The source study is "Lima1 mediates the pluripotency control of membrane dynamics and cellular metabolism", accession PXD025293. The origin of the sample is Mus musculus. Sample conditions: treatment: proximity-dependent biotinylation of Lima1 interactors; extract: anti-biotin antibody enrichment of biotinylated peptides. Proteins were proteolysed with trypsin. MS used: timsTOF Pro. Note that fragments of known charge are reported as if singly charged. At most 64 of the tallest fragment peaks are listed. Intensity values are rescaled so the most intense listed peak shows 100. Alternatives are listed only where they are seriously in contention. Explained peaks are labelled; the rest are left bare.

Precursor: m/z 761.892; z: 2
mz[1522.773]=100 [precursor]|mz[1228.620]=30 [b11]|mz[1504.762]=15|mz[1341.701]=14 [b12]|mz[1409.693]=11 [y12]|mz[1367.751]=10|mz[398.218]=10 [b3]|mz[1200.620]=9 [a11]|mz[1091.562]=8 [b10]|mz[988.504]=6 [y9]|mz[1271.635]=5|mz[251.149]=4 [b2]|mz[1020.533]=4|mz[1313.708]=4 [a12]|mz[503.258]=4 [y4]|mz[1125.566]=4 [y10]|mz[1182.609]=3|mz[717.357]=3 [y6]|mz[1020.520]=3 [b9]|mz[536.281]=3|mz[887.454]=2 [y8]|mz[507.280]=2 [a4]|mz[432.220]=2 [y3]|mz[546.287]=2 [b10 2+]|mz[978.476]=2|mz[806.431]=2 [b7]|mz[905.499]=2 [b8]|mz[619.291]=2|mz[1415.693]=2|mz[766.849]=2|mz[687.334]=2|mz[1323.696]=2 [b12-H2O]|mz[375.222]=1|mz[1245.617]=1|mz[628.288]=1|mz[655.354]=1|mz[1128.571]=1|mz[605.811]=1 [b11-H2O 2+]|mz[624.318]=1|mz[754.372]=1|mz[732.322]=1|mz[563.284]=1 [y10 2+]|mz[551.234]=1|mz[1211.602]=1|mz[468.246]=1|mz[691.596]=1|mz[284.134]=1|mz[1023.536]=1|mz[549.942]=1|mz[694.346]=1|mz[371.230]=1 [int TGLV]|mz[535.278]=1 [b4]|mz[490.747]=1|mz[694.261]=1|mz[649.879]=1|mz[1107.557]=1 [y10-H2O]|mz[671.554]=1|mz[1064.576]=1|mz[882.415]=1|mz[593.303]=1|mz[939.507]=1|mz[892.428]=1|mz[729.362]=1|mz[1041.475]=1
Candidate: IHFHTGLVDAHLY, near certain
Theoretical neutral mass: 1521.7728 Da
Explained intensity: 74%
Bonds covered: 11 of 12
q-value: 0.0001
Protein: Translation initiation factor eIF2B subunit gamma (Eif2b3, B1AUN2)
Organism: Mus musculus
Observed mass: 1521.769 Da
Peptide ends: one end was not made by the enzyme
Order not fixed by the main ion series: G6-L7